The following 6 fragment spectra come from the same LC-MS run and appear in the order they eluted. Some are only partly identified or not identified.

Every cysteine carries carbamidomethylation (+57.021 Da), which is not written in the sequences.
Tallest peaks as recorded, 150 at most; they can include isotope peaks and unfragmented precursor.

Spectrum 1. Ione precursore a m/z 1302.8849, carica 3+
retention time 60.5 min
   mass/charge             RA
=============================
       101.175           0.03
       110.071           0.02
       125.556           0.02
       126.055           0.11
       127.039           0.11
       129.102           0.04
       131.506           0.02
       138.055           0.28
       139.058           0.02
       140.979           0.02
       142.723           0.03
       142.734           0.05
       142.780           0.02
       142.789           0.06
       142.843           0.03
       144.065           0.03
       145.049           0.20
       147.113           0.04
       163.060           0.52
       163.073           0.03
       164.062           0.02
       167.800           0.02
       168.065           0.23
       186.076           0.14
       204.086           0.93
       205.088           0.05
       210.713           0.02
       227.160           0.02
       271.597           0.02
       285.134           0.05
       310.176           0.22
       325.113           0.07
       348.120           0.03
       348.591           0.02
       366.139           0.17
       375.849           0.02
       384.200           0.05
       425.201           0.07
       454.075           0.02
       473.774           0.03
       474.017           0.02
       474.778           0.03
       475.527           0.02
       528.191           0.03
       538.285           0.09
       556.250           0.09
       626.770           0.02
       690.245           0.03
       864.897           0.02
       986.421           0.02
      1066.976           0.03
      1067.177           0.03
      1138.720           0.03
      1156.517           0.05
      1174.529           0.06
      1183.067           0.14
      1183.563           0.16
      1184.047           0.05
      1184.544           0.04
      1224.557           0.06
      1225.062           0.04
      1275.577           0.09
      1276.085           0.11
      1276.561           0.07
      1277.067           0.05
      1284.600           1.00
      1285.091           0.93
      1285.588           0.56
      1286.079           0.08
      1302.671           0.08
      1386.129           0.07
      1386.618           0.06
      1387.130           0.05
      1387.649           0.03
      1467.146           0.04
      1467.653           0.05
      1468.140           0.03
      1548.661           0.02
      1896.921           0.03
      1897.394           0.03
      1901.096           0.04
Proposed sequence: HFVGDGGTTNGINEN(+1540.53)NTVIDYK with an M+1 precursor - 0.90
Precursor neutral mass: 3905.633 Da (M+1 peak); Order not shown by the fragments: H1-F2, G4-D5, G6-N10, G11-I12, N13-V18
Ion assignments: 147.11 (y1+), 310.18 (y2+), 425.20 (y3+), 538.29 (y4+), 285.13 (b2+), 384.20 (b3+), 556.25 (b5+), 986.42 (b10+), 1156.52 (b12+), 129.10 (y1-H2O+), 138.06 (ox HexNAc fragment), 144.07 (ox HexNAc fragment), 168.07 (ox HexNAc-2H2O), 186.08 (ox HexNAc-H2O), 204.09 (ox HexNAc), 366.14 (ox HexHexNAc), 528.19 (ox Hex2HexNAc), 1183.07 (Y0++), 1284.60 (Y1++), 1386.13 (Y2++), 1467.15 (Y3++), 110.07 (imm H), 139.06 (ox HexNAc fragment iso1), 205.09 (ox HexNAc iso1), 1183.56 (Y0++ iso1), 1285.09 (Y1++ iso1), 1285.59 (Y1++ iso2), 1286.08 (Y1++ iso3), 1467.65 (Y3++ iso1)

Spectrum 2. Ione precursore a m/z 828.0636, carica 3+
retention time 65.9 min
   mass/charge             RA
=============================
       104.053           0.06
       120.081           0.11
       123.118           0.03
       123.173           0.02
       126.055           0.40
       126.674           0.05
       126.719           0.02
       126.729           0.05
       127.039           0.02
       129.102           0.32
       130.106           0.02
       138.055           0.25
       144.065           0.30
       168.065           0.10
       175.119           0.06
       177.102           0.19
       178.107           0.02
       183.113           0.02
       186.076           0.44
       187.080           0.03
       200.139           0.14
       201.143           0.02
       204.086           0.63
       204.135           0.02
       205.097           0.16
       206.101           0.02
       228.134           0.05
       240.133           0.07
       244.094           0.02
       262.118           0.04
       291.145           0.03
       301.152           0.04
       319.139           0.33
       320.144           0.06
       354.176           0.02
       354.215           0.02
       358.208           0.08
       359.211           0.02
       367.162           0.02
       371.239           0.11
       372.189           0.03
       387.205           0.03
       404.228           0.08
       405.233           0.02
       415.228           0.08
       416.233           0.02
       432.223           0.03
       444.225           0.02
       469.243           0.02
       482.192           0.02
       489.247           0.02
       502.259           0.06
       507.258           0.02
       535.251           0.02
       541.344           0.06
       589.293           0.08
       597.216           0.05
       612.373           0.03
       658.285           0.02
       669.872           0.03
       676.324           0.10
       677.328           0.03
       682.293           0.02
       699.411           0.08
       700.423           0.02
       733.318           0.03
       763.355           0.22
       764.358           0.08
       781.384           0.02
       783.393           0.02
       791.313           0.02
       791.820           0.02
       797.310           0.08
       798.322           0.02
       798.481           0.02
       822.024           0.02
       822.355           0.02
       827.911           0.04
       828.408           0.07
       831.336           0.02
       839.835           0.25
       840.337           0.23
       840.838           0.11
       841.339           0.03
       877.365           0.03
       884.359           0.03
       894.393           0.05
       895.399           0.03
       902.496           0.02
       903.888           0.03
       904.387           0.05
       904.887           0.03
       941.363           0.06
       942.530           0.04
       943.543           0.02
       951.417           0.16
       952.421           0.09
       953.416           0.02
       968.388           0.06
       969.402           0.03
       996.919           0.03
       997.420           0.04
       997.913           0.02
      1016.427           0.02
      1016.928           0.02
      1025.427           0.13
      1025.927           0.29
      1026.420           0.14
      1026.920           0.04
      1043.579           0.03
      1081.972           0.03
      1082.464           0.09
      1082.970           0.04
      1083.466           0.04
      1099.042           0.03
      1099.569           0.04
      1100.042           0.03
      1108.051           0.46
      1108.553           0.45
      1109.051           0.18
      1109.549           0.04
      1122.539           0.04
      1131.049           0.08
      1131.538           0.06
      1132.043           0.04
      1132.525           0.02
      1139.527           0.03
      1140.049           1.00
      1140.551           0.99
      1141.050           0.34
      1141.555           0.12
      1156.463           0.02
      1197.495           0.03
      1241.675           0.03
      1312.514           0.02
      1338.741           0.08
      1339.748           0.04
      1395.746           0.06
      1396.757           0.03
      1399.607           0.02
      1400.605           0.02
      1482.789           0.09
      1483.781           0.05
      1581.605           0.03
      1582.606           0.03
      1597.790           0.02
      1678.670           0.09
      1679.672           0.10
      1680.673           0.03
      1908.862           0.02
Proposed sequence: KGDSFM(+15.99)DSGPPTTGSVSAGLPVR plus O-linked sugar of composition HexNAc1 (+203.079 Da), site not determined - 0.90
Precursor neutral mass: 2481.169 Da
Ion assignments: 175.12 (y1+), 371.24 (y3+), 541.34 (y5+), 612.37 (y6+), 699.41 (y7+), 798.48 (y8+), 942.53 (y10+), 1043.58 (y11+), 1241.68 (y13+), 1338.74 (y14+), 669.87 (y14++), 1395.75 (y15+), 1482.79 (y16+), 301.15 (b3+), 535.25 (b5+), 682.29 (b6+), 797.31 (b7+), 941.36 (b9+), 1908.86 (b20+), 354.22 (y3-NH3+), 877.37 (b9-CH4SO+), 507.26 (a5+), 138.06 (ox HexNAc fragment), 144.07 (ox HexNAc fragment), 168.07 (ox HexNAc-2H2O), 186.08 (ox HexNAc-H2O), 204.09 (ox HexNAc), 1140.05 (Y0++), 104.05 (imm M), 120.08 (imm F), 187.08 (ox HexNAc-H2O iso1), 1140.55 (Y0++ iso1), 1141.05 (Y0++ iso2), 1141.56 (Y0++ iso3), 1339.75 (y14+ iso1), 1396.76 (y15+ iso1), 1483.78 (y16+ iso1)

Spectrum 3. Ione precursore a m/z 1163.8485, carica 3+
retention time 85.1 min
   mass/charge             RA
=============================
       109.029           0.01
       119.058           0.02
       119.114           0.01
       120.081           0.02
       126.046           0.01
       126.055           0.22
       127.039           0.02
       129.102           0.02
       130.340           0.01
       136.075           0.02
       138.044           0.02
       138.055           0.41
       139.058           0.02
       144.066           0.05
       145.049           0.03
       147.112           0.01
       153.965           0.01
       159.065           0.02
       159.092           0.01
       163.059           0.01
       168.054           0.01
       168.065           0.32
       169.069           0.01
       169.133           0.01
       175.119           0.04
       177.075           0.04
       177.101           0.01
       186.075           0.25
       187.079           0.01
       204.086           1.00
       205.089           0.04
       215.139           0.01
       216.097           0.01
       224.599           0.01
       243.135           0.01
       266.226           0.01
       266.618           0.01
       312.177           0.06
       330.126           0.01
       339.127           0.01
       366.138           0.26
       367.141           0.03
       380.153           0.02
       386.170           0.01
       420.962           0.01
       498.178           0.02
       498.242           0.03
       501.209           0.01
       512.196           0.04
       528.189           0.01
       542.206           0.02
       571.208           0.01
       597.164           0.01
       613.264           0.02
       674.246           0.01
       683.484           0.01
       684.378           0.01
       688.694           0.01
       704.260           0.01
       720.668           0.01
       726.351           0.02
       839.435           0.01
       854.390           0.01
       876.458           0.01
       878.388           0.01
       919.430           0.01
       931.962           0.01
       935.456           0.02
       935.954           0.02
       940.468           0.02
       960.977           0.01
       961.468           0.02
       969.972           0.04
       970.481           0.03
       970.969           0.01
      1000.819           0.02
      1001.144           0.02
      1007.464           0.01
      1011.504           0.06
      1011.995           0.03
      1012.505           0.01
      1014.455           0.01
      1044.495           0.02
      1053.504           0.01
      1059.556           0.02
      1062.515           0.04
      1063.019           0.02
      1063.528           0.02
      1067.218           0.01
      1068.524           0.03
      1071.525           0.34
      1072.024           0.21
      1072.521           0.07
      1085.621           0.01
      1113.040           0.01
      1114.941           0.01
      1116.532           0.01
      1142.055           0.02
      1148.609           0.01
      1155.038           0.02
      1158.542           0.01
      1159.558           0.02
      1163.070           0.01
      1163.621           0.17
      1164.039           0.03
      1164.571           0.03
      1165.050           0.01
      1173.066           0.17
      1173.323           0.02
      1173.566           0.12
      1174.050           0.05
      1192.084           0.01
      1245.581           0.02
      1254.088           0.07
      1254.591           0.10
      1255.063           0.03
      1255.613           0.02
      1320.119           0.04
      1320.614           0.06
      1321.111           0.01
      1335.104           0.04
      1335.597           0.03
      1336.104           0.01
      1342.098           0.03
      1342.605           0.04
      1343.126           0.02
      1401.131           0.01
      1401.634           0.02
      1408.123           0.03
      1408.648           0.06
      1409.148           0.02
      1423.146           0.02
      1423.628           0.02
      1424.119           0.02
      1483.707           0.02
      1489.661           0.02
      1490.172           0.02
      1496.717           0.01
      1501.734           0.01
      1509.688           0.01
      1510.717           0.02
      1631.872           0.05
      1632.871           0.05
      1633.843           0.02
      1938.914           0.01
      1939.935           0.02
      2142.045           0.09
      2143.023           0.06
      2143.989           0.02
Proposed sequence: IDNLTQWGATLLDADHR with an N-glycan of about 1550 Da, composition not settled, taking the precursor as the M+1 isotope peak - 0.90
Precursor neutral mass: 3488.524 Da
Ion assignments: 175.12 (y1+), 312.18 (y2+), 498.24 (y4+), 613.26 (y5+), 726.35 (y6+), 839.44 (y7+), 940.47 (y8+), 1011.50 (y9+), 1068.52 (y10+), 1483.71 (y13+), 854.39 (b7-NH3+), 138.06 (ox HexNAc fragment), 144.07 (ox HexNAc fragment), 168.07 (ox HexNAc-2H2O), 186.08 (ox HexNAc-H2O), 204.09 (ox HexNAc), 366.14 (ox HexHexNAc), 512.20 (ox HexHexNAcFuc), 528.19 (ox Hex2HexNAc), 969.97 (Y0++), 1071.53 (Y1++), 1173.07 (Y2++), 1254.09 (Y3++), 1335.10 (Y4++), 2142.05 (Y1+), 215.14 (internal LT), 159.09 (imm W), 139.06 (ox HexNAc fragment iso1), 169.07 (ox HexNAc-2H2O iso1), 187.08 (ox HexNAc-H2O iso1), 205.09 (ox HexNAc iso1), 367.14 (ox HexHexNAc iso1), 970.48 (Y0++ iso1), 1012.51 (y9+ iso1), 1072.02 (Y1++ iso1), 1072.52 (Y1++ iso2), 1173.57 (Y2++ iso1), 1254.59 (Y3++ iso1), 1335.60 (Y4++ iso1), 1336.10 (Y4++ iso2)

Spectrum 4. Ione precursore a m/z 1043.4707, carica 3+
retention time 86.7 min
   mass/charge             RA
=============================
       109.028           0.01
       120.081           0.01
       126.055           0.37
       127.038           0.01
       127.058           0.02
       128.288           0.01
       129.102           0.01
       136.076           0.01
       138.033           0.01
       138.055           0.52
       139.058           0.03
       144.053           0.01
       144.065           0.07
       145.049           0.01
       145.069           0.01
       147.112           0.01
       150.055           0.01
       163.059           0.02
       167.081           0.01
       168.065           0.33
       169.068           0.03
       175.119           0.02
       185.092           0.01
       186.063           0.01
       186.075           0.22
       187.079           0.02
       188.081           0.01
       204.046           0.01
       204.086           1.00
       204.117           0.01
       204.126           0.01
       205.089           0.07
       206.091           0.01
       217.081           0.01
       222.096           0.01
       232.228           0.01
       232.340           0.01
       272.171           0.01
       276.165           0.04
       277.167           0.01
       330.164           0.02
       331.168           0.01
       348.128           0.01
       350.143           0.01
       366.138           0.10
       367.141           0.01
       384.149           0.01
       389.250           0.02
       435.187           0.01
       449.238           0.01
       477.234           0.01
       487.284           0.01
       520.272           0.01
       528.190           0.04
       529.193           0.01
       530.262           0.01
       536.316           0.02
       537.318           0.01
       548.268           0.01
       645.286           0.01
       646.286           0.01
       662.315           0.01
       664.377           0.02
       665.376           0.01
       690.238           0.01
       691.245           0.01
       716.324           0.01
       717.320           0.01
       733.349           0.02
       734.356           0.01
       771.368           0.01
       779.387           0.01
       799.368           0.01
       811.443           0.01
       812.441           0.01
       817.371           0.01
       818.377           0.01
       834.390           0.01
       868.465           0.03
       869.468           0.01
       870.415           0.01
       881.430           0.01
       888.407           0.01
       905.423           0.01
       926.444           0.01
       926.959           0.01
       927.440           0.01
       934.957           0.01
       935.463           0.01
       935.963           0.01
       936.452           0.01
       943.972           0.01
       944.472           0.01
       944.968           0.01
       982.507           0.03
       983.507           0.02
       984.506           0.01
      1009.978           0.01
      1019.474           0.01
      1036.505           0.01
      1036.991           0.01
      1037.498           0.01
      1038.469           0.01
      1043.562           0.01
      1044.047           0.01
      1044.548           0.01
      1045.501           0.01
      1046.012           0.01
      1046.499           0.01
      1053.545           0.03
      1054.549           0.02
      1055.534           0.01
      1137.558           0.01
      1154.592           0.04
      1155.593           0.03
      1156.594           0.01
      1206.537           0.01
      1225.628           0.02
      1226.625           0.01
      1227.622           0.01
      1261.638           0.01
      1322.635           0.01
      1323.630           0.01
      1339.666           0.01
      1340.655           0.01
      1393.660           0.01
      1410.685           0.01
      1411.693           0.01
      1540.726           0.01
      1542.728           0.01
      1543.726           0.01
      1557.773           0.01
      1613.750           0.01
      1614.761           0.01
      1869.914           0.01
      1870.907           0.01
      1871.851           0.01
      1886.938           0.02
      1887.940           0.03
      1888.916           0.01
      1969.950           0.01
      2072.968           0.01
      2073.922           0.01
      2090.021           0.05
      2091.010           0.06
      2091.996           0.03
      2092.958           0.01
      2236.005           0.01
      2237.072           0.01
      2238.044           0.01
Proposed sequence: TDLFANATANGFQFITR, glycosylated (about 1241 Da of glycan, composition uncertain) - 0.90
Precursor neutral mass: 3127.390 Da
Ion assignments: 175.12 (y1+), 276.17 (y2+), 389.25 (y3+), 536.32 (y4+), 664.38 (y5+), 868.47 (y7+), 982.51 (y8+), 1053.55 (y9+), 1154.59 (y10+), 1225.63 (y11+), 330.16 (b3+), 477.23 (b4+), 733.35 (b7+), 645.29 (b6-NH3+), 716.32 (b7-NH3+), 449.24 (a4+), 138.06 (ox HexNAc fragment), 144.07 (ox HexNAc fragment), 168.07 (ox HexNAc-2H2O), 186.08 (ox HexNAc-H2O), 204.09 (ox HexNAc), 366.14 (ox HexHexNAc), 528.19 (ox Hex2HexNAc), 1886.94 (Y0+), 2090.02 (Y1+), 139.06 (ox HexNAc fragment iso1), 145.07 (ox HexNAc fragment iso1), 169.07 (ox HexNAc-2H2O iso1), 187.08 (ox HexNAc-H2O iso1), 188.08 (ox HexNAc-H2O iso2), 205.09 (ox HexNAc iso1), 206.09 (ox HexNAc iso2), 277.17 (y2+ iso1), 331.17 (b3+ iso1), 367.14 (ox HexHexNAc iso1), 529.19 (ox Hex2HexNAc iso1), 537.32 (y4+ iso1), 646.29 (b6-NH3+ iso1), 665.38 (y5+ iso1), 734.36 (b7+ iso1), 869.47 (y7+ iso1), 983.51 (y8+ iso1), 984.51 (y8+ iso2), 1054.55 (y9+ iso1), 1155.59 (y10+ iso1), 1156.59 (y10+ iso2), 1226.63 (y11+ iso1), 1227.62 (y11+ iso2), 1887.94 (Y0+ iso1), 2091.01 (Y1+ iso1), 2092.00 (Y1+ iso2)

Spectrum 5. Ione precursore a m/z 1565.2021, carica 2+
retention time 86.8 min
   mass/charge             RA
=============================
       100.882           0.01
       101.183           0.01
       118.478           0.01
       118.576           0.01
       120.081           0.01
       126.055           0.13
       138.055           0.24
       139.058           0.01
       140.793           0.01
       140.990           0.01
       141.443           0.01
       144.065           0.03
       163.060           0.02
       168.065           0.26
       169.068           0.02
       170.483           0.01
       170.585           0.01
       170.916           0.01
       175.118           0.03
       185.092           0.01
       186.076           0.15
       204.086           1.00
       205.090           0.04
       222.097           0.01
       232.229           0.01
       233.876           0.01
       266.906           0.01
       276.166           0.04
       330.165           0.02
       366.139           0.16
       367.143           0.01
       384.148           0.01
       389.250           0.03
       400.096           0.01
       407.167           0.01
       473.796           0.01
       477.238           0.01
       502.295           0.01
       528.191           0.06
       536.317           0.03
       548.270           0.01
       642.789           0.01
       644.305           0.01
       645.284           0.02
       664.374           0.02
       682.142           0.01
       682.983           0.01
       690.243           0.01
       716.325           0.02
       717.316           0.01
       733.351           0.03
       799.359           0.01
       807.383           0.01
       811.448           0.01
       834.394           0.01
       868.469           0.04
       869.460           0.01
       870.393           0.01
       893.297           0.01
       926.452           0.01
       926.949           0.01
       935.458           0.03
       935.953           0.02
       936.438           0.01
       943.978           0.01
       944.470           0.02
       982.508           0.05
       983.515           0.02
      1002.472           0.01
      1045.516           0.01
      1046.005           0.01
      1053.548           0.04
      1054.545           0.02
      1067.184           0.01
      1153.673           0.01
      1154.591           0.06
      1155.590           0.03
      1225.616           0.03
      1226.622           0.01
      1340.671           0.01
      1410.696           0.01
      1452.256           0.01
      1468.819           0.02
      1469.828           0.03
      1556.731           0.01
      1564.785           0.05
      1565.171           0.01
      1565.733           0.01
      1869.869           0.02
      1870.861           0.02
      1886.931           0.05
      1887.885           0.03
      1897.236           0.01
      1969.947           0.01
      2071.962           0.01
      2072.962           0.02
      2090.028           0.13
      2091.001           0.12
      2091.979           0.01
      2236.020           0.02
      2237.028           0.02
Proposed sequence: TDLFANATANGFQFITR plus an N-glycan near 1241 Da; its composition is open, taking the precursor as the M+1 isotope peak - 0.90
Precursor neutral mass: 3128.390 Da
Ion assignments: 175.12 (y1+), 276.17 (y2+), 389.25 (y3+), 536.32 (y4+), 664.37 (y5+), 868.47 (y7+), 982.51 (y8+), 1053.55 (y9+), 1154.59 (y10+), 1410.70 (y13+), 330.17 (b3+), 548.27 (b5+), 733.35 (b7+), 645.28 (b6-NH3+), 716.33 (b7-NH3+), 138.06 (ox HexNAc fragment), 144.07 (ox HexNAc fragment), 168.07 (ox HexNAc-2H2O), 186.08 (ox HexNAc-H2O), 204.09 (ox HexNAc), 366.14 (ox HexHexNAc), 528.19 (ox Hex2HexNAc), 943.98 (Y0++), 1045.52 (Y1++), 1886.93 (Y0+), 2090.03 (Y1+), 139.06 (ox HexNAc fragment iso1), 169.07 (ox HexNAc-2H2O iso1), 205.09 (ox HexNAc iso1), 367.14 (ox HexHexNAc iso1), 983.52 (y8+ iso1), 1054.55 (y9+ iso1), 1155.59 (y10+ iso1)

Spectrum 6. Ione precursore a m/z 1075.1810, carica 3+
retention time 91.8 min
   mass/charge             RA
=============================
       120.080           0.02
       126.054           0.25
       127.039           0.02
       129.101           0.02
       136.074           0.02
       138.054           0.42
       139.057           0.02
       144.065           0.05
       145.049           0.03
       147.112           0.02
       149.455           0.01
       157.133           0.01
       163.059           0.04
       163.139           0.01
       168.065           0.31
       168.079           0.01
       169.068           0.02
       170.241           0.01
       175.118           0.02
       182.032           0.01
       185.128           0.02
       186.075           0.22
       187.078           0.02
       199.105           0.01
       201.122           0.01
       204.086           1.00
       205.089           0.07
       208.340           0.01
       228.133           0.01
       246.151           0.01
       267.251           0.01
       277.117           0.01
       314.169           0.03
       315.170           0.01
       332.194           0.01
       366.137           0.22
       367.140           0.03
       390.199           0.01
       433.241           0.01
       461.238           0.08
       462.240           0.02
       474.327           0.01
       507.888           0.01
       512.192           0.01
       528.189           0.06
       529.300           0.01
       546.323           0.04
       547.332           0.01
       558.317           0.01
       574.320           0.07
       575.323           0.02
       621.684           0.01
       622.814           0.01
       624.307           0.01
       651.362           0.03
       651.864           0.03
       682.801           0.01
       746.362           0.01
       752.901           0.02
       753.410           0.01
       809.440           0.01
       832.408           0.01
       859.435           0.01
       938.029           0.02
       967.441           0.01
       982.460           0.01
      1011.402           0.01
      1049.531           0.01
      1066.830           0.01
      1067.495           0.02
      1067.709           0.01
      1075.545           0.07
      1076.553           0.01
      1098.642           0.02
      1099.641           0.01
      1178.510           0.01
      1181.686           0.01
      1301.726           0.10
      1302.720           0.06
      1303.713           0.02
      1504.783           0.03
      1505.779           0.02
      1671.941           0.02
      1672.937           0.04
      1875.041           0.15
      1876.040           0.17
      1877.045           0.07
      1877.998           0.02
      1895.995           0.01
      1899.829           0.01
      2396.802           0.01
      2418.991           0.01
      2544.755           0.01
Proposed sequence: none found
Precursor neutral mass: 3222.521 Da

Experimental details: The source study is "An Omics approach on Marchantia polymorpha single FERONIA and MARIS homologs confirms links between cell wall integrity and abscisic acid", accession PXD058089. Biological source: Marchantia polymorpha. The sample: run type: fraction series; material: thallus with rhizoids; pooled conditions: Tak-1, Tak-2, Mpfer-1, Mpmri-1; extract: strong cation exchange fractionation; fraction: SCX fraction 7. The sample was digested using trypsin. Instrument used: Q Exactive Plus. Fragmentation used: HCD.